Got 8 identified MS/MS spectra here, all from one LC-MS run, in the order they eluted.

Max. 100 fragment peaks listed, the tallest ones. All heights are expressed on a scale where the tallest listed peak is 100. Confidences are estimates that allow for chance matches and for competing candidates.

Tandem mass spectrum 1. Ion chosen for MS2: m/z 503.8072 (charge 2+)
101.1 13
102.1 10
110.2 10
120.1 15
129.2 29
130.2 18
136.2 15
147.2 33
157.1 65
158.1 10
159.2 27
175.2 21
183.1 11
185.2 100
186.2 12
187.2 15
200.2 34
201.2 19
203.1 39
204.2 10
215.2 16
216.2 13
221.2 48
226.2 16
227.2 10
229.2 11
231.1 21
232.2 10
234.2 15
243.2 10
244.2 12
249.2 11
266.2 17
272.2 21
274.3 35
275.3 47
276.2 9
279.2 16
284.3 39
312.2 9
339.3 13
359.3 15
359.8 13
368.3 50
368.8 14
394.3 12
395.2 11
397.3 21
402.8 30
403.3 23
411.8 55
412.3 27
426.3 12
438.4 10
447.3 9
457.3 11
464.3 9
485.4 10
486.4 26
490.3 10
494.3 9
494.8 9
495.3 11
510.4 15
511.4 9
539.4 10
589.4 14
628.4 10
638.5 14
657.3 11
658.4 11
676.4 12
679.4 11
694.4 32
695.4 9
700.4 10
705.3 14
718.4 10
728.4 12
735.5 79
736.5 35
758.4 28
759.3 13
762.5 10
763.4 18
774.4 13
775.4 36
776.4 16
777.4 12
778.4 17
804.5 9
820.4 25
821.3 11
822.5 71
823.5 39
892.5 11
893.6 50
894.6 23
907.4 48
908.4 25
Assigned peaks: b2 (185.2) | y6 (735.5) | y7 (822.5) | a2 (157.1) | y7++ (411.8) | y8 (893.6) | y6++ (368.3) | y7 isotope (823.5) | y2 (284.3) | y6 isotope (736.5) | y1 (147.2) | y1-H2O (129.2) | y8 isotope (894.6) | y3 (397.3) | b3 (272.2) | y2-H2O (266.2) | y4 (510.4) | y5 (638.5) | a3 (244.2) | imm. H (110.2) | y6-NH3 (718.4) | precursor-H2O++ (494.8)
Candidates:
* IASPQIIHK	very high, 99%
Share of listed intensity explained: 38%

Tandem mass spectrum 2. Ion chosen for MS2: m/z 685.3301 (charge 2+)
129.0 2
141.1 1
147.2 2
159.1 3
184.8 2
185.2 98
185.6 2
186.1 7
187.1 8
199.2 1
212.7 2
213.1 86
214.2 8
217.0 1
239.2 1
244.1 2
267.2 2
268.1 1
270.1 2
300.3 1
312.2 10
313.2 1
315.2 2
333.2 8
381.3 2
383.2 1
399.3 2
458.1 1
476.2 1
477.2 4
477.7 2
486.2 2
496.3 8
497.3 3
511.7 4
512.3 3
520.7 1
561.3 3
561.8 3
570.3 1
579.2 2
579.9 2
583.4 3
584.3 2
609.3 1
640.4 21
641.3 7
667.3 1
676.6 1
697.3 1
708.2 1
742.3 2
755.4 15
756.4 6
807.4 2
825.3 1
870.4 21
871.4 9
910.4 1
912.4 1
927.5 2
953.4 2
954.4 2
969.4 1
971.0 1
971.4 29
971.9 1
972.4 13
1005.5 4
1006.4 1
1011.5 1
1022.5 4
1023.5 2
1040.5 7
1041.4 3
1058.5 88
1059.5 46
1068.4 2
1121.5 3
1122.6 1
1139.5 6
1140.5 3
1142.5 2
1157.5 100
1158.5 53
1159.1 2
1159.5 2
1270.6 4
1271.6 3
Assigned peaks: y11 (1157.5) | a2 (185.2) | y10 (1058.5) | b2 (213.1) | y11 isotope (1158.5) | y10 isotope (1059.5) | y9 (971.4) | y8 (870.4) | y6 (640.4) | y7 (755.4) | b3 (312.2) | y8 isotope (871.4) | y4 (496.3) | y3 (333.2) | y6 isotope (641.3) | y10-H2O (1040.5) | y11-H2O (1139.5) | y7 isotope (756.4) | y12 (1270.6) | y9-H2O++ (477.2) | y12 isotope (1271.6) | y5 (583.4) | y4 isotope (497.3) | y1 (147.2) | b4 (399.3) | y9++ (486.2) | y9-H2O (953.4) | y5 isotope (584.3)
Candidates:
* VIVSTDDGSYGEK	very high, 98%
Share of listed intensity explained: 82%

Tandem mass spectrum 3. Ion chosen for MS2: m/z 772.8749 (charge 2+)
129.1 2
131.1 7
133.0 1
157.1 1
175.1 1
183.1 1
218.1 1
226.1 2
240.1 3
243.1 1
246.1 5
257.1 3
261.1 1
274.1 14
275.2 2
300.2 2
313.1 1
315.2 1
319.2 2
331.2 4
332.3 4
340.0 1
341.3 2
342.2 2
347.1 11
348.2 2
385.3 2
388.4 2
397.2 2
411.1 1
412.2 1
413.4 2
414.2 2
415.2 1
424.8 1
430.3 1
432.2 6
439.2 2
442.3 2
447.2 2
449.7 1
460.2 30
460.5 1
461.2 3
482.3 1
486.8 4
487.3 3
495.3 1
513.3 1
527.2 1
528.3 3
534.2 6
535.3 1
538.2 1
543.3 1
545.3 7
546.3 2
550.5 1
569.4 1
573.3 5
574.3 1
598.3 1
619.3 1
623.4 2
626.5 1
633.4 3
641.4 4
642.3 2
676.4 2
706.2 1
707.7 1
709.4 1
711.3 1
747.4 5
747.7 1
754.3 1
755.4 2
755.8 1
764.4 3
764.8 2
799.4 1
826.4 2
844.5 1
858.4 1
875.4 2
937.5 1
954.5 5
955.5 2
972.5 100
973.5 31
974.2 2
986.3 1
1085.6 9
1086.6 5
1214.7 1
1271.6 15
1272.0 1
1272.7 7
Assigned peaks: y10 (972.5) | y10 isotope (973.5) | b4 (460.2) | y13 (1271.6) | b2 (274.1) | y11 (1085.6) | a5 (545.3) | a4 (432.2) | y6 (534.2) | y8 (747.4) | b5 (573.3) | a2 (246.1) | y10-H2O (954.5) | y11 isotope (1086.6) | y10++ (486.8) | y4 (332.3) | b3 (331.2) | y7 (633.4) | b4-H2O (442.3) | y5 (447.2) | y3 (275.2) | y6 isotope (535.3) | b5 isotope (574.3)
Candidates:
* LC[+57.0215]GEIPQNVSDGGAK	very high, 99%
Share of listed intensity explained: 65%

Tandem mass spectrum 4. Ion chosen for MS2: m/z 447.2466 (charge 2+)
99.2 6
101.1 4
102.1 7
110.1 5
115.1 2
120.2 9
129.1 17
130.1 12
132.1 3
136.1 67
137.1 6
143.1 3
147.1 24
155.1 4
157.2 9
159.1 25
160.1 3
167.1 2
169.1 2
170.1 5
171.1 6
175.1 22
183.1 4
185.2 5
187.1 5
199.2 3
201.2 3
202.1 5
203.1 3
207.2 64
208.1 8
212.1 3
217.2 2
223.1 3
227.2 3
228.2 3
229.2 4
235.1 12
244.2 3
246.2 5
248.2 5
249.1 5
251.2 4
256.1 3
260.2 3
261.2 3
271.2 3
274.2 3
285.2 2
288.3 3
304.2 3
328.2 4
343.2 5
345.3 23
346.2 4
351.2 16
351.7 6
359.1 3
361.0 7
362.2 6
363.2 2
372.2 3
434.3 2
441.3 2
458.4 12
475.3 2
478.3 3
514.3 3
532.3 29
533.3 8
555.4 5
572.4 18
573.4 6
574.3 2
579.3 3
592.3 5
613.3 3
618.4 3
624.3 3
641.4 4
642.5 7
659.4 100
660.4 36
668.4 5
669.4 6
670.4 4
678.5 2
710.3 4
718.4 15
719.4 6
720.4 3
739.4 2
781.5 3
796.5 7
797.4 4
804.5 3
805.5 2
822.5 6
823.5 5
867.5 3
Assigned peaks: y6 (659.4) | imm. Y (136.1) | a2 (207.2) | y6 isotope (660.4) | b5-NH3 (532.3) | y3 (345.3) | y1 (175.1) | y5 (572.4) | y4 (458.4) | b2 (235.1) | y1-H2O (157.2) | b5-NH3 isotope (533.3) | y5 isotope (573.4) | y7 (822.5) | y5-NH3 (555.4) | y3-NH3 (328.2) | y6-H2O (641.4) | b3-H2O (304.2) | y2 (288.3) | y7-H2O (804.5) | y2-NH3 (271.2) | b2-H2O (217.2) | y4-NH3 (441.3)
Candidates:
* AYSNLGLR	very high, 99%
Share of listed intensity explained: 53%

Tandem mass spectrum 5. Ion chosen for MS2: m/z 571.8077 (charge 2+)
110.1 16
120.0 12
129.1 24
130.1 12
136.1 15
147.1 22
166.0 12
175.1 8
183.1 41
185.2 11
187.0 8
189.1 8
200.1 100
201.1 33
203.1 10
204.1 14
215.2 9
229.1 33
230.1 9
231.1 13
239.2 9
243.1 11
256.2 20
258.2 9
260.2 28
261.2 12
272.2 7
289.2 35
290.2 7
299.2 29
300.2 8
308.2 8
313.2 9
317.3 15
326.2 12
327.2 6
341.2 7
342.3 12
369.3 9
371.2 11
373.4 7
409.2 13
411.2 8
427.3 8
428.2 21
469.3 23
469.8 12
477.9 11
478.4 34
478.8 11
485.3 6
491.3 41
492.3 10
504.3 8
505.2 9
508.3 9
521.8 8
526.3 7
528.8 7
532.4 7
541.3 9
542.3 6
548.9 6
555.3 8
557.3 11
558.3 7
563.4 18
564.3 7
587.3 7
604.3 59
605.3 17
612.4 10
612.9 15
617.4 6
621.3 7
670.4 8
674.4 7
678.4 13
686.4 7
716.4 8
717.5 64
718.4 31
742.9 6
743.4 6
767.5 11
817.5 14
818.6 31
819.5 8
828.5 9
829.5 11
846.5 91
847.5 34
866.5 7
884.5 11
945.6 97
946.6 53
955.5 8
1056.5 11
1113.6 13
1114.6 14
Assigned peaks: y2 (260.2) | y1-H2O (129.1) | y1 (147.1) | imm. H (110.1) | y7 (817.5) | b4-H2O or y7++ (409.2) | b3 (326.2) | y8++ (477.9) | y2-NH3 (243.1) | y3-H2O (371.2) | b5-H2O (508.3) | b3-H2O (308.2) | b2 (189.1) | y6 (716.4) | b4 (427.3) | y4 (504.3) | b6-H2O (621.3) | b5 (526.3) | y5 (617.4)
Candidates:
* TSHTVIDELK	high, 90%
Share of listed intensity explained: 14%

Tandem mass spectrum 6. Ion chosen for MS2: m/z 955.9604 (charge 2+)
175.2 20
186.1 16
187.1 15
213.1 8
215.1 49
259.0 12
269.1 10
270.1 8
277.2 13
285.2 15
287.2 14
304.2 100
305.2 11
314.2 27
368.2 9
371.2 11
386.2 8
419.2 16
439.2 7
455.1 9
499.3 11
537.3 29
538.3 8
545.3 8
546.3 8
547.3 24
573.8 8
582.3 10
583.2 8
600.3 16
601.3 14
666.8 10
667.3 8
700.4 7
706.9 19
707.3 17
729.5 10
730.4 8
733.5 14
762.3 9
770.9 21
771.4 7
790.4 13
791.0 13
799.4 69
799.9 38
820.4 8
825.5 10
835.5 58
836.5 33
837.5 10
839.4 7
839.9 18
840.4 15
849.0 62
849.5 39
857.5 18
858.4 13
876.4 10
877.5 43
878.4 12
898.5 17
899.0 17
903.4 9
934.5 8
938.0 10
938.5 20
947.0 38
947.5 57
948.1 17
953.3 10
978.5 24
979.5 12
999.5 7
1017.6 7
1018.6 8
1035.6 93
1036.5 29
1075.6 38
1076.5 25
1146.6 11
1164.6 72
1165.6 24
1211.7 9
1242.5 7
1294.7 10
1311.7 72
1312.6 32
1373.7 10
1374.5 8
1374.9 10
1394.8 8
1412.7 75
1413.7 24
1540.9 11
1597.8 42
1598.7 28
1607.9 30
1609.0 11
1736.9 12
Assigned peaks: y2 (304.2) | y10 (1035.6) | y13 (1412.7) | y11 (1164.6) | y12 (1311.7) | y15++ (799.4) | y16++ (849.0) | b2 (215.1) | y8 (877.5) | y15 (1597.8) | precursor-H2O++ (947.0) | y12 isotope (1312.6) | b16 (1607.9) | y10 isotope (1036.5) | y15 isotope (1598.7) | b3 (314.2) | y4 (547.3) | y13 isotope (1413.7) | y9 (978.5) | y11 isotope (1165.6) | y14++ (770.9) | y1 (175.2) | y13++ (706.9) | y17++ (898.5) | y3 (419.2) | b6 (600.3) | y6 (733.5) | y2-NH3 (287.2) | b17 (1736.9) | y9 isotope (979.5) | y8 isotope (878.4) | b16 isotope (1609.0) | y14 (1540.9) | b5 (499.3) | b4 (371.2) | y11-H2O (1146.6) | b7-H2O (729.5) | b6-H2O (582.3) | b8 (876.4) | y7 (820.4) | y11-H2O++ (573.8) | y10-NH3 (1018.6) | y13-H2O (1394.8)
Candidates:
* DVVGQTFEGTGSSVKDER	very high, 99%
Share of listed intensity explained: 60%

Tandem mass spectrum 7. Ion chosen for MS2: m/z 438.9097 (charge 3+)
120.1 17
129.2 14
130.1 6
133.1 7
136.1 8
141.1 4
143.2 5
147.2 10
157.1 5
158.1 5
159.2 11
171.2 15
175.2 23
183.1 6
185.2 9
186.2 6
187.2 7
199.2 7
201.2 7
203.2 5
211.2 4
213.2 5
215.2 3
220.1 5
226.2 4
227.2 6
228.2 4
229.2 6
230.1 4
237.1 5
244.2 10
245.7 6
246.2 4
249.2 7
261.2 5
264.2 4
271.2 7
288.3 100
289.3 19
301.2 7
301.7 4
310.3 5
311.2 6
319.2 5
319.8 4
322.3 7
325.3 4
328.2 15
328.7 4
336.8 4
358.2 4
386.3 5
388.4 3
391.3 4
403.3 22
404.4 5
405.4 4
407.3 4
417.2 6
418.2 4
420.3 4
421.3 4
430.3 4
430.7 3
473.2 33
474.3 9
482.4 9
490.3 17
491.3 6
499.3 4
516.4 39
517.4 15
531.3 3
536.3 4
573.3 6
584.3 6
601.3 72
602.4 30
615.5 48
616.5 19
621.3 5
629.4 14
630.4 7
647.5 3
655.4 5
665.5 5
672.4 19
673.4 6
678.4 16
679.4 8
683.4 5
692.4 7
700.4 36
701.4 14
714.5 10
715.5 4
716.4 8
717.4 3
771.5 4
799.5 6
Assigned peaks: y2 (288.3) | b5 (601.3) | y5 (615.5) | y4 (516.4) | b6 (700.4) | b4 (473.2) | b5 isotope (602.4) | y1 (175.2) | y3 (403.3) | y5 isotope (616.5) | y4 isotope (517.4) | b6 isotope (701.4) | y6 (714.5) | b2 (244.2) | b4 isotope (474.3) | b7 (799.5) | y3 isotope (404.4) | b3 (358.2) | y6 isotope (715.5)
Candidates:
* SRNDQVVLDIR	very high, 99%
Share of listed intensity explained: 48%

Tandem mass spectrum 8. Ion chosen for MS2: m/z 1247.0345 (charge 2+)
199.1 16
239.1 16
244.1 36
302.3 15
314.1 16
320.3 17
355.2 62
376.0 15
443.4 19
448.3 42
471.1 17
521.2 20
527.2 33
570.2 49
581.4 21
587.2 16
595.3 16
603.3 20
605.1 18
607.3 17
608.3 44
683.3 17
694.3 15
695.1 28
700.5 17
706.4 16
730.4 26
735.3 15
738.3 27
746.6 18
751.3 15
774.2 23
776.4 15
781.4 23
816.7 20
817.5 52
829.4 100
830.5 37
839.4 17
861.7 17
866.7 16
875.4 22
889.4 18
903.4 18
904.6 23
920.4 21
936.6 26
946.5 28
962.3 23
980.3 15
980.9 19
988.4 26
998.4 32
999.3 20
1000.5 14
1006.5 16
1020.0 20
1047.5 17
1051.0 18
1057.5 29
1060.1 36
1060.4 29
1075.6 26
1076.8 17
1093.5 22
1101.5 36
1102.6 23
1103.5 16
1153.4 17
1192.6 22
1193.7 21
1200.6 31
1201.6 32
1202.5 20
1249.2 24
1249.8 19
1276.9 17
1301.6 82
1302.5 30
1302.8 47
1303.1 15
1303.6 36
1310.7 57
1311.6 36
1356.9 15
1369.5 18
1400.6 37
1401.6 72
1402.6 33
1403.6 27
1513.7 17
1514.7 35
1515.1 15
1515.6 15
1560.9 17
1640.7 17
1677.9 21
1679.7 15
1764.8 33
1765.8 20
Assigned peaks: y11 (1301.6) | b8 (817.5) | y5 (608.3) | y4 (448.3) | y12 (1400.6) | b3-H2O (244.1) | y8 (998.4) | y10 (1200.6) | y11 isotope (1302.5) | y16++ (946.5) | b7 (730.4) | b9-H2O (962.3) | b10 (1093.5) | b11 (1192.6) | b11 isotope (1193.7) | y8 isotope (999.3) | y13 (1513.7) | b9 (980.3)
Candidates:
* SSSNPEQSYIVTSDTC[+57.0215]EC[+57.0215]PGFK	very high, 99%
Share of listed intensity explained: 23%

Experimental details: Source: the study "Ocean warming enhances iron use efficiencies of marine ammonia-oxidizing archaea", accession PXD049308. Sample organism: Nitrosopumilus maritimus SCM1. Experimental condition: strain: SCM1; material: whole cells; medium: trace metal clean medium with 1 mM ammonia. Digestion was done with trypsin. Source instrument: Orbitrap Fusion. Fragment tolerance: 0.5 m/z.